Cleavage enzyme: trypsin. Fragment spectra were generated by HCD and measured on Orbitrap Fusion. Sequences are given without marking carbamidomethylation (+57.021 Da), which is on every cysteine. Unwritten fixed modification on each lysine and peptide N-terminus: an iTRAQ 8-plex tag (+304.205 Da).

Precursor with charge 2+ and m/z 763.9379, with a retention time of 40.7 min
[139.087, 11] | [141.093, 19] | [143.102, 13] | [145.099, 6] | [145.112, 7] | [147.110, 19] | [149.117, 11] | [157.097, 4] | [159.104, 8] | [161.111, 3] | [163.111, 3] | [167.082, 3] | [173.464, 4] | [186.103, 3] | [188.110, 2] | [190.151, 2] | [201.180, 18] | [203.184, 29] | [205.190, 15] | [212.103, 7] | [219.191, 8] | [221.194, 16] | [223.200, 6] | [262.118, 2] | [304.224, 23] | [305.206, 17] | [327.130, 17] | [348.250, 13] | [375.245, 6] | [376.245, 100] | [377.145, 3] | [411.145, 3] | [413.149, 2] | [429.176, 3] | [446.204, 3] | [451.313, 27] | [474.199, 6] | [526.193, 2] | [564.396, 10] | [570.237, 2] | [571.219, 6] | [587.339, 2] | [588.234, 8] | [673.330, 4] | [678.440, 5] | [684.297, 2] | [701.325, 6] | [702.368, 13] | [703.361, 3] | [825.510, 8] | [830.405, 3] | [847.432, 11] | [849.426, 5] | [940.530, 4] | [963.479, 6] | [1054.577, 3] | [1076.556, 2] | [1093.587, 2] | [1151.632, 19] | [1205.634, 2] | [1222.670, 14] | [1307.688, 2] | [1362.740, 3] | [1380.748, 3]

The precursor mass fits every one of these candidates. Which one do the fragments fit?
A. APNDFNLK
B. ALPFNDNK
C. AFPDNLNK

The answer is APNDFNLK, option A. How many b and y ions does each candidate match? 13 for A, 4 for B and 6 for C.

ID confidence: near certain
Marked peaks: y1 at 451.313; y2 at 564.396; y3 at 678.440; y4 at 825.510; y5 at 940.530; y6 at 1054.577; y7 at 1151.632; b1 at 376.245; b3 at 587.339; b4 at 702.368; b5 at 849.426; b6 at 963.479; b7 at 1076.556; a1 at 348.250; internal PNDFN at 588.234